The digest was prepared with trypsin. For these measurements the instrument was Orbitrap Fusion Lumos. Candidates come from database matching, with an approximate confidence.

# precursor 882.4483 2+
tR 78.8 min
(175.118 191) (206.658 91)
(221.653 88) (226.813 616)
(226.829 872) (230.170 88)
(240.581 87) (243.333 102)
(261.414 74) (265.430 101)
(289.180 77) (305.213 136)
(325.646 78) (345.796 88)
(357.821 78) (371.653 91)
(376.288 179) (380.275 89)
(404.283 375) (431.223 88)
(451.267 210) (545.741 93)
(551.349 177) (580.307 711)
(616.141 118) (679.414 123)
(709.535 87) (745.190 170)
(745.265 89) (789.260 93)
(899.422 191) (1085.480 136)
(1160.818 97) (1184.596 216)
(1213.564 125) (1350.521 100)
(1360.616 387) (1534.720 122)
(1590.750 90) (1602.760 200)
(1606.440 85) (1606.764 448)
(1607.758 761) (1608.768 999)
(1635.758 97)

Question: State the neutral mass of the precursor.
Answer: Taking the proton mass 1.00728 off the m/z and then multiplying by 2 gives 1762.882 Da.

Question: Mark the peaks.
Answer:
- y1 +R, 175.12
- y3 +YL, 451.27
- y4 +E, 580.31
- y7 +GFD, 899.42
- y9 +GE, 1085.48
- y10 +Q, 1213.56
- y11 +F, 1360.62
- b1 +(+304.21)-V, 404.28
- b2 +F, 551.35
- b3 +Q, 679.41
- b8, 1184.60
- a1, 376.29
- tag ion, 305.21

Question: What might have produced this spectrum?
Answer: (+304.21)-VFQGEGFDEYLR, 99%

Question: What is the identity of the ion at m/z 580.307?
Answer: Ion: y4. m/z: 580.307. Corresponds to the last 4 residues (EYLR), charge 1+.

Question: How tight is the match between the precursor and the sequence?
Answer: Taking 882.4498 as the calculated m/z, the error equals -1.7 ppm.

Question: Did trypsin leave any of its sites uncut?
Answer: No missed sites.

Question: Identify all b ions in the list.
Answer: b1, b2, b3 and b8.